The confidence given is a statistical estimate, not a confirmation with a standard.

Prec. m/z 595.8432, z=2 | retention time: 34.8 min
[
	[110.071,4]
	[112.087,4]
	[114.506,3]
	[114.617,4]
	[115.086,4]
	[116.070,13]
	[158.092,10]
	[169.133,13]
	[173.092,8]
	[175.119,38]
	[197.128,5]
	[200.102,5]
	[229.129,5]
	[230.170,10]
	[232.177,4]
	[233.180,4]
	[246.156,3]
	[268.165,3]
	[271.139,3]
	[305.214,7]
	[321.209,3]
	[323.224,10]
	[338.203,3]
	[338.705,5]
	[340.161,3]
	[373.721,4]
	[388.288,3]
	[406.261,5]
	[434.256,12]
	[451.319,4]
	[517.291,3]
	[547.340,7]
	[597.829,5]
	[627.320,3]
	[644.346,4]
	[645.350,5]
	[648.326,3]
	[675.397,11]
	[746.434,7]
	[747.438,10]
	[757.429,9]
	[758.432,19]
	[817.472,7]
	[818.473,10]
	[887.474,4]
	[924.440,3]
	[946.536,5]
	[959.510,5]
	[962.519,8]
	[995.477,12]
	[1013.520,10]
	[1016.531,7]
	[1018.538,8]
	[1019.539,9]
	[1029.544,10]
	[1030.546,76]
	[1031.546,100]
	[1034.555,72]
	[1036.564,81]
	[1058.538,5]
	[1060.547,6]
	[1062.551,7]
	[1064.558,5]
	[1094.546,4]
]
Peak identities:
- 175.119: y1
- 434.256: b1
- 675.397: b3
- 158.092: y1-NH3
- 757.429: y7
- 305.214: whole tag
- 746.434: b4
- 547.340: b2
- 817.472: b5
- 229.129: y2-NH3
- 406.261: a1
- 112.087: imm R-NH3
- 644.346: y6
- 246.156: y2
- 627.320: y6-NH3
Top hit: [+304.2071]-ELQAAQAR - confident, 99%
PTMs: a TMTpro tag on the N-terminus; Chemical formula: C44[13C]7H88N14[15N]2O16; Calculated monoisotopic mass: 1189.6740 Da; Share of listed intensity explained: 18%; Bond coverage: 7 of 7; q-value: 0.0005; Order not fixed by the main ion series: none

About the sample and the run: The sample was obtained from Homo sapiens. Digested with trypsin. Acquisition: HCD on Orbitrap Exploris 480.